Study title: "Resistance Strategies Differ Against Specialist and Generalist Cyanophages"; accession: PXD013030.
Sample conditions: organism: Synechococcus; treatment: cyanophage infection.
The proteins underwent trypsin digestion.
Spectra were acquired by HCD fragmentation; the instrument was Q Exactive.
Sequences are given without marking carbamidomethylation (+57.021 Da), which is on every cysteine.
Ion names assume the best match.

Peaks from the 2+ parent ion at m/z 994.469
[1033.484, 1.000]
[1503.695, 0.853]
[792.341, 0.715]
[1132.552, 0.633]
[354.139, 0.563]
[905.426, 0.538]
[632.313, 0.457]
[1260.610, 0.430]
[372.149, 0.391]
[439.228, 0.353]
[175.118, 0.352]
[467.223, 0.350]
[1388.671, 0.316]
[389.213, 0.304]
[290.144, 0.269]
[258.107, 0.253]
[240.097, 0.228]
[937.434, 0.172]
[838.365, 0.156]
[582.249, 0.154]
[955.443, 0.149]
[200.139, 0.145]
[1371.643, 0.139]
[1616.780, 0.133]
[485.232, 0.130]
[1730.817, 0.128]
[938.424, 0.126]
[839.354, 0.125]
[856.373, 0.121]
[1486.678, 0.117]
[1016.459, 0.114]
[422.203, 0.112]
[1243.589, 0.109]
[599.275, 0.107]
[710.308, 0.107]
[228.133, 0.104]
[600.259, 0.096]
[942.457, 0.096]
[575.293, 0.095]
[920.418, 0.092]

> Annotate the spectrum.
y_1 +R = 175.118, y_2 +D = 290.144, y_3 +V = 389.213, y_4 +W = 575.293, y_5 +G = 632.313, y_6 +C = 792.341, y_7 +L = 905.426, y_8 +Q = 1033.484, y_9 +V = 1132.552, y_10 +Q = 1260.610, y_11 +Q = 1388.671, y_12 +D = 1503.695, y_13 +I = 1616.780, y_14 +N = 1730.817, b_2 +EQ = 258.107, b_3 +N = 372.149, b_4 +I = 485.232, b_5 +D = 600.259, b_7 +QQ = 856.373, b_8 +V = 955.443, y_8-NH3 = 1016.459, y_10-NH3 = 1243.589, y_11-NH3 = 1371.643, y_12-NH3 = 1486.678, b_2-H2O = 240.097, b_3-H2O = 354.139, b_4-H2O = 467.223, b_5-H2O = 582.249, b_6-H2O = 710.308, b_7-H2O = 838.365, b_7-NH3 = 839.354, b_8-H2O = 937.434, b_8-NH3 = 938.424, internal-NI-CO = 200.139, internal-NI = 228.133

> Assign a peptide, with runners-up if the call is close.
EQNIDQQVQLCGWVDR
Probability correct: 0.99

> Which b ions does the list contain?
b2, b3, b4, b5, b7 and b8.